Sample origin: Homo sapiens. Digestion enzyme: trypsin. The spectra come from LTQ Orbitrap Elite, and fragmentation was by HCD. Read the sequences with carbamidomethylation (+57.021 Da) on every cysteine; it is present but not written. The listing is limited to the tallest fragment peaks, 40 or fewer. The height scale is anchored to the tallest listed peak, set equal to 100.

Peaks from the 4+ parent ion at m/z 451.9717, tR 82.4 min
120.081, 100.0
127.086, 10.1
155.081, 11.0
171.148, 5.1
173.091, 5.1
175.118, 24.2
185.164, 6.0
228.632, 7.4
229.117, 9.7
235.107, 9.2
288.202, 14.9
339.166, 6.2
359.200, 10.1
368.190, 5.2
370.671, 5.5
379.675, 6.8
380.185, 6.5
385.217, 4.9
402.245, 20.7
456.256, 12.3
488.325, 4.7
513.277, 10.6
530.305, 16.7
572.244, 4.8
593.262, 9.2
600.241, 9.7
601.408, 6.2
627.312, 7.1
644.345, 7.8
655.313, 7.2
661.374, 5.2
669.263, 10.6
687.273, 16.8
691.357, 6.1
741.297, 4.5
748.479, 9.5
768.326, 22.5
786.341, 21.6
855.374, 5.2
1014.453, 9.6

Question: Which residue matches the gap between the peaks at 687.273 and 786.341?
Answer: With a residue mass of 99.068, valine (V) matches the gap of 99.068.

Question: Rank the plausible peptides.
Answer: AEDHFSVIDFNQNIR
Confidence in the match: 0.99

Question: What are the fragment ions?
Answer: 120.08 immonium F | 173.09 a2 | 175.12 y1 | 229.12 internal ID | 235.11 internal FS | 288.20 y2 | 385.22 y3-NH3 | 402.25 y3 | 513.28 y4-NH3 | 530.31 y4 | 572.24 a5 | 600.24 b5 | 644.35 y5 | 669.26 b6-H2O | 687.27 b6 | 768.33 b7-H2O | 786.34 b7 | 1014.45 b9

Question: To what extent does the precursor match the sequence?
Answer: Calculation gives m/z 451.9708, hence an error of +2.0 ppm.

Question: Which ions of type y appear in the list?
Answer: y1, y2, y3, y4 and y5.

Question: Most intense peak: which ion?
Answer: Peak m/z 120.081 -> immonium F: the immonium ion of phenylalanine.